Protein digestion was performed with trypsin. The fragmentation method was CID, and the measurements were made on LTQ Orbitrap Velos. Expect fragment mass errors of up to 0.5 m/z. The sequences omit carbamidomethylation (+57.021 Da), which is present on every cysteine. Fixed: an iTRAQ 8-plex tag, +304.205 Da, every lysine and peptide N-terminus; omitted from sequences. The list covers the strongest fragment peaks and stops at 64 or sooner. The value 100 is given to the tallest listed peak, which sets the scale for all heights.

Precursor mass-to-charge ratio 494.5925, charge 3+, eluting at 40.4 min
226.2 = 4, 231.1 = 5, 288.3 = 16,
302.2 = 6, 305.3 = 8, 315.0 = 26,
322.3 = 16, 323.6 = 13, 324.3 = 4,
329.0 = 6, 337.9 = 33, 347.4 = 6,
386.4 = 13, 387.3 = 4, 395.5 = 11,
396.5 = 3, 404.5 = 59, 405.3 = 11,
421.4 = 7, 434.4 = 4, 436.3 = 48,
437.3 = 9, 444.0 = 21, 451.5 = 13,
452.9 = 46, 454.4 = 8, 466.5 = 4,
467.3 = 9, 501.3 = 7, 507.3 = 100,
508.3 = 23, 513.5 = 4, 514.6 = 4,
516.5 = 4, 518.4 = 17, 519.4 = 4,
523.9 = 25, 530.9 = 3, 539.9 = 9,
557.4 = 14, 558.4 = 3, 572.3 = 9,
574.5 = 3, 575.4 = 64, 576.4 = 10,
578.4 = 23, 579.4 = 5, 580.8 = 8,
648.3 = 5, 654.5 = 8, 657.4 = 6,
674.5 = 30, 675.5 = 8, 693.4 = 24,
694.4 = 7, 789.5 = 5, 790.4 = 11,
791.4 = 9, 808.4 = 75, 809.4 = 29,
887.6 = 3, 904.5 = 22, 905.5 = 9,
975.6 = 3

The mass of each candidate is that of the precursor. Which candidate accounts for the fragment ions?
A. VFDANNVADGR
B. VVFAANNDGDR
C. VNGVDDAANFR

Best fit: C
Matched b and y ions stand at 4 for A, 6 for B and 16 for C.

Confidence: high, 99%
Fragment assignments: y2 (322.3) | y3 (436.3) | y4 (507.3) | y5 (578.4) | y6 (693.4) | y6 2+ (347.4) | y7 (808.4) | y8 2+ (454.4) | y10 2+ (539.9) | b2 (518.4) | b3 (575.4) | b4 (674.5) | b4 2+ (337.9) | b5 (789.5) | b5 2+ (395.5) | b6 (904.5) | b6 2+ (452.9) | b7 (975.6) | b8 2+ (523.9) | b9 2+ (580.8) | b10 2+ (654.5) | y7-H2O (790.4) | b2-NH3 (501.3) | b3-H2O (557.4) | b4-NH3 (657.4) | b5-H2O 2+ (386.4) | b6-H2O 2+ (444.0) | b1 or y7 2+ (404.5) | y3 isotope (437.3) | y4 isotope (508.3) | b2 isotope (519.4) | b3 isotope (576.4) | y5 isotope (579.4) | b4 isotope (675.5) | y6 isotope (694.4) | y7 isotope (809.4) | b6 isotope (905.5)